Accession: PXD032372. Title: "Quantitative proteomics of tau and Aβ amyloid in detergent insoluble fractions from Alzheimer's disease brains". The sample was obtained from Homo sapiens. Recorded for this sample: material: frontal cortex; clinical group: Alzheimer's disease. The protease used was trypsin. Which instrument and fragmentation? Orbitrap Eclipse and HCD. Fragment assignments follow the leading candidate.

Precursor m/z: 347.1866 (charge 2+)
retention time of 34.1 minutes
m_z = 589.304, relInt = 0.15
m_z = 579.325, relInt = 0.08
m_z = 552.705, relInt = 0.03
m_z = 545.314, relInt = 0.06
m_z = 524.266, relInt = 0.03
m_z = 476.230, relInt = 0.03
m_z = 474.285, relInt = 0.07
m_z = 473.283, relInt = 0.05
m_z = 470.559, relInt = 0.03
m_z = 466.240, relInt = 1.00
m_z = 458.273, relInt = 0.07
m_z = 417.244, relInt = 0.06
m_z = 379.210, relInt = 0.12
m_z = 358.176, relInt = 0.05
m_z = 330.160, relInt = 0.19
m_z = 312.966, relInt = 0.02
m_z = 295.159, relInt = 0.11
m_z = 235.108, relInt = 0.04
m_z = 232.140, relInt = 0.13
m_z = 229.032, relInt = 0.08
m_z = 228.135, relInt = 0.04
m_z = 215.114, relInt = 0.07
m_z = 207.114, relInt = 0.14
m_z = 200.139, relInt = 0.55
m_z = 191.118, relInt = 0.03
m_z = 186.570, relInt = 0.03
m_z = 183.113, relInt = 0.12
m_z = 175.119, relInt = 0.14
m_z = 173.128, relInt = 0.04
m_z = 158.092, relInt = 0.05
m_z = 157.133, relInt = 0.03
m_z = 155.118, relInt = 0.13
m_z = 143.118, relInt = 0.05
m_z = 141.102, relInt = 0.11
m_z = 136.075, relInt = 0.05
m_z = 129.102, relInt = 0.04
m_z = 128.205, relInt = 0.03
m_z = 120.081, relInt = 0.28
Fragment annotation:
175.119 → y1
232.140 → y2
379.210 → y3
466.240 → y4
579.325 → y5
228.135 → b3
158.092 → y1-NH3
215.114 → y2-NH3
200.139 → a3
207.114 → internal SF-CO
235.108 → internal SF
120.081 → imm F
Candidate: GGISFGR - 99%
Modified residues: none; Molecular formula: C30H48N10O9; Calculated mass: 692.3606 Da; Explained intensity: 61%; Backbone bonds with an ion: 5 of 6; Protein match: Astrotactin-2 (ASTN2, O75129); Position in protein: 390-396; Protein's organism: Homo sapiens; Precursor neutral mass: 692.359 Da; Order taken from the database: none